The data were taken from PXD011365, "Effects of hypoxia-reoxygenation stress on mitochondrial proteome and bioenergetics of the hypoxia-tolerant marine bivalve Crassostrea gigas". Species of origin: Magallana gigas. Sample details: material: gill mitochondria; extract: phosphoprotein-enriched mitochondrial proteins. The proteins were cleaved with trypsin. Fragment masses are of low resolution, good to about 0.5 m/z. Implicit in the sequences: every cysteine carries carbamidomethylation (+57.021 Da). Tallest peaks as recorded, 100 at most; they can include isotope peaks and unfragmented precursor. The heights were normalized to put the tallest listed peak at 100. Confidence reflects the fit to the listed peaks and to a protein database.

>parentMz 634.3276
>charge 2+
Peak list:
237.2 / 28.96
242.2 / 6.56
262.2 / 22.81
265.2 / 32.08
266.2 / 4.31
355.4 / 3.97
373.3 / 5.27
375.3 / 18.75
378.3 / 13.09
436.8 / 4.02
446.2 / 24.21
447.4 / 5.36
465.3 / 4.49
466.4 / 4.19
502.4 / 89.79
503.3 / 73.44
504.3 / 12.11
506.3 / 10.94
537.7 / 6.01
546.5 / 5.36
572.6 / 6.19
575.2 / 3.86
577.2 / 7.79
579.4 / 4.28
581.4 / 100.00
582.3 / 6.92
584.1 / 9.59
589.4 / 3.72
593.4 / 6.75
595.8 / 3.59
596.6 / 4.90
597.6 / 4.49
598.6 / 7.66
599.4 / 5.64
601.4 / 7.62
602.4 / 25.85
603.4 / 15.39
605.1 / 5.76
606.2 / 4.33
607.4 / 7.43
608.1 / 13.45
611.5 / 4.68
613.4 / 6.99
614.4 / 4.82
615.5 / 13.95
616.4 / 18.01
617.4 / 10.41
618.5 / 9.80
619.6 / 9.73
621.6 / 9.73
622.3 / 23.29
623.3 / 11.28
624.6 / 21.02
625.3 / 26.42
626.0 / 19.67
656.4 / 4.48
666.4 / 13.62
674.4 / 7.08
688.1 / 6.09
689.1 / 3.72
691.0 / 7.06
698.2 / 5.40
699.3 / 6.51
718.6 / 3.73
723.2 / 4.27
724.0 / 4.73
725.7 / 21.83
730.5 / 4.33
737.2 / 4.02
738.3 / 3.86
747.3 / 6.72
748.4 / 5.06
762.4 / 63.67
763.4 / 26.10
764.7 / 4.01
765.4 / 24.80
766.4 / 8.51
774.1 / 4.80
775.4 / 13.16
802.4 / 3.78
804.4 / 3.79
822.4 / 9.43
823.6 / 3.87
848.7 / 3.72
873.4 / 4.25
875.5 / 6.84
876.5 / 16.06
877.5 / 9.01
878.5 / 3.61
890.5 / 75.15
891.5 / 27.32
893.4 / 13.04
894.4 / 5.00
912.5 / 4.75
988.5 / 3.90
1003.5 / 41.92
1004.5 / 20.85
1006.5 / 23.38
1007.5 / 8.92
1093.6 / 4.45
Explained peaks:
- 237.2: a2
- 262.2: y2
- 265.2: b2
- 375.3: y3
- 378.3: b3
- 446.2: y4 or y8²⁺
- 502.4: y9²⁺
- 503.3: y5
- 504.3: y5 isotope
- 506.3: b4
- 584.1: y10²⁺
- 602.4: y6
- 625.3: prec-H2O²⁺
- 666.4: b5
- 762.4: y7
- 763.4: y7 isotope
- 765.4: b6
- 766.4: b6 isotope
- 804.4: b7-H2O
- 822.4: b7
- 823.6: b7 isotope
- 875.5: b8-H2O
- 876.5: b8-NH3
- 877.5: b8-NH3 isotope
- 890.5: y8
- 891.5: y8 isotope
- 893.4: b8
- 894.4: b8 isotope
- 988.5: b9-H2O
- 1003.5: y9
- 1004.5: y9 isotope
- 1006.5: b9
- 1007.5: b9 isotope
- 1093.6: b10
Ranking:
* TYIQCVGAISR (0.99)
Modified residues: only the fixed ones; Molecular formula: C54H90N16O17S; Monoisotopic mass: 1266.6391 Da; Precursor mass error: +1.3 ppm; Precursor neutral mass: 1266.641 Da; Order taken from the database: none